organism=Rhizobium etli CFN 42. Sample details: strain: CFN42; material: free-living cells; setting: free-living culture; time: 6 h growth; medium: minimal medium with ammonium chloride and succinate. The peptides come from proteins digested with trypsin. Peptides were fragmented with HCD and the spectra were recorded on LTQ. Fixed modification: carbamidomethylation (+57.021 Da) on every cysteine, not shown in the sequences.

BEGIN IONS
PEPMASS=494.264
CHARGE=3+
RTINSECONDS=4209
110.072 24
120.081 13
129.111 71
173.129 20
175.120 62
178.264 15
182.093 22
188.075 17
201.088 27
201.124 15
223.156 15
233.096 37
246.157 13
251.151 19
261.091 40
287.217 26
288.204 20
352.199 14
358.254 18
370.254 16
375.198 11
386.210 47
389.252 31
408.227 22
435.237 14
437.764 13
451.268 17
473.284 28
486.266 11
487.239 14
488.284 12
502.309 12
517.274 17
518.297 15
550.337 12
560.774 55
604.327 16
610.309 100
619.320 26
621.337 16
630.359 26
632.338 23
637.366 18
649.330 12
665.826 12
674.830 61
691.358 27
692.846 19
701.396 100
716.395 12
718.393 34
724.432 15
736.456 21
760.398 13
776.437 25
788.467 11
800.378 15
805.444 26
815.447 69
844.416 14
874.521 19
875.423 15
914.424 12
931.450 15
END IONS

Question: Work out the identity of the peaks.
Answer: 175.120 (y1), 288.204 (y2), 389.252 (y3), 518.297 (y4), 632.338 (y5), 844.416 (y7), 931.450 (y8), 691.358 (y12++), 201.124 (b2), 451.268 (b4), 550.337 (b5), 637.366 (b6), 914.424 (y8-NH3), 173.129 (a2), 352.199 (internal TLH), 110.072 (imm. H)

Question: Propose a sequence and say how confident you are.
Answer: VTLHVSPDNETIR
Reliability: very strong, 99%

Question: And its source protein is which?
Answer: Cellobiosyl-diphosphoprenyl alpha-mannosyltransferase protein (aceC, Q2K2Z2), residues 266 to 278.

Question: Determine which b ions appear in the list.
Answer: b2, b4, b5 and b6.

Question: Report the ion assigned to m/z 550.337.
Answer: The ion b5 gives the peak at m/z 550.337; it corresponds to the first 5 residues (VTLHV), charge 1+.

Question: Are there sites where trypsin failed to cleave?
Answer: No site was missed.